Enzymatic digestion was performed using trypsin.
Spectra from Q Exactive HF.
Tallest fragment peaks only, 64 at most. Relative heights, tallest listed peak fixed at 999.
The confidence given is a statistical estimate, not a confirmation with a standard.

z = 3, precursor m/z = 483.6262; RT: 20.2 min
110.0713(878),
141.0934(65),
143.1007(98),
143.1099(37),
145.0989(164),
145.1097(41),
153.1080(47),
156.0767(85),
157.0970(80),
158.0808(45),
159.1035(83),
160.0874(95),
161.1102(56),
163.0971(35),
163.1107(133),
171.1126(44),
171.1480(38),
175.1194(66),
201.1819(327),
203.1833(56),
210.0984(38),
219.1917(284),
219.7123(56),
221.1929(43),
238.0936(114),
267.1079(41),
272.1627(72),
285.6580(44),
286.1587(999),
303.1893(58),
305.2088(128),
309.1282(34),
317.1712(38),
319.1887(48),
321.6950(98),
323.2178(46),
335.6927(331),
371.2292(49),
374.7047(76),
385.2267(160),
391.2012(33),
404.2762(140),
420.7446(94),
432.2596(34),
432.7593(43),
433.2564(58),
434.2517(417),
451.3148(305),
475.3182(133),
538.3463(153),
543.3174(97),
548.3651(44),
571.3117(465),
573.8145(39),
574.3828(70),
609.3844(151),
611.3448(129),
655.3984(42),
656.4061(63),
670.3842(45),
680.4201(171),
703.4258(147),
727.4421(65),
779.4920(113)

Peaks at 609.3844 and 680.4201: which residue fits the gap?
The gap is 71.0357, which matches alanine (A), residue mass 71.0371.

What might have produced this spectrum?
[iTRAQ8plex]-EHVVAASK[iTRAQ8plex]
Confidence: 99%

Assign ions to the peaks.
286.1587: b2(2+) | 110.0713: imm. H | 571.3117: b2 | 434.2517: b1 | 335.6927: b3(2+) | 451.3148: y1 | 680.4201: y4 | 385.2267: b4(2+) | 538.3463: y2 | 609.3844: y3 | 305.2088: whole tag | 779.4920: y5 | 543.3174: a2 | 420.7446: b5(2+) | 670.3842: b3 | 171.1126: internal VA

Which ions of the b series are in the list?
b1, b2, b3, b4 and b5.

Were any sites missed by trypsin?
Missed sites: 0.

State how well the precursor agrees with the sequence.
The theoretical value, m/z 483.6276, yields a relative error of -2.8 ppm.

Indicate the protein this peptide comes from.
Eukaryotic translation initiation factor 3 subunit C (C7M84_004867, A0A423TJI5), residues 413 to 420.